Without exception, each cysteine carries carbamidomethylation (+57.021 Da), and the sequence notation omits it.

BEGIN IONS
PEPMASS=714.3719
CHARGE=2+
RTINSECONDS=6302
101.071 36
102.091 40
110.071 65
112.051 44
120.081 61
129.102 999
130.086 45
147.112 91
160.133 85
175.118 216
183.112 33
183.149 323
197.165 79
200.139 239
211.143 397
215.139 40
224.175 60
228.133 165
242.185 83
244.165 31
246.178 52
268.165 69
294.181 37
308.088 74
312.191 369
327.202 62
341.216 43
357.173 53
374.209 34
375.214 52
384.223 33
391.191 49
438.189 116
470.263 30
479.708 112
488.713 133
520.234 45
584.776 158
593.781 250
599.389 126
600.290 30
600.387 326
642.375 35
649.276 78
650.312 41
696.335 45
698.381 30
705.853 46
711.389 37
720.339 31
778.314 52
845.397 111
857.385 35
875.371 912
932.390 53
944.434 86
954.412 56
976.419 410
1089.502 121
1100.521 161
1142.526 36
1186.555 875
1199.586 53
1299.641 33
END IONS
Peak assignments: 175.12 (y1 +R), 391.19 (y3 +SE), 520.23 (y4 +E), 649.28 (y5 +E), 778.31 (y6 +E), 875.37 (y7 +P), 438.19 (y7 2+), 976.42 (y8 +T), 488.71 (y8 2+), 1089.50 (y9 +L), 1186.56 (y10 +P), 593.78 (y10 2+), 1299.64 (y11 +I), 242.19 (b2 +KI), 479.71 (y8-H2O 2+), 584.78 (y10-H2O 2+), 224.18 (b2-H2O), 705.85 (prec-NH3 2+), 183.15 (internal IP-CO), 211.14 (internal IP), 215.14 (internal LT), 294.18 (internal PLT-H2O), 312.19 (internal PLT)
Interpretation: KIPLTPEEESER (confidence 99%)
Chemical formula: C61H102N16O23; Intensity explained: 56%; Cleavages seen: 10 of 11; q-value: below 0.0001; From protein: Chromosomal protein D1 (si:ch211-288g17.3, A3KPI6); Location: 80-91; Neutral mass: 1426.729 Da; Order not shown by the fragments: S10-E11

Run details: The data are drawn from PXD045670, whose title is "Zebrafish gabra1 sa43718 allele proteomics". Sample from Danio rerio. Conditions of this sample: material: whole brain homogenate. The enzyme used for digestion was trypsin. Run on Q Exactive.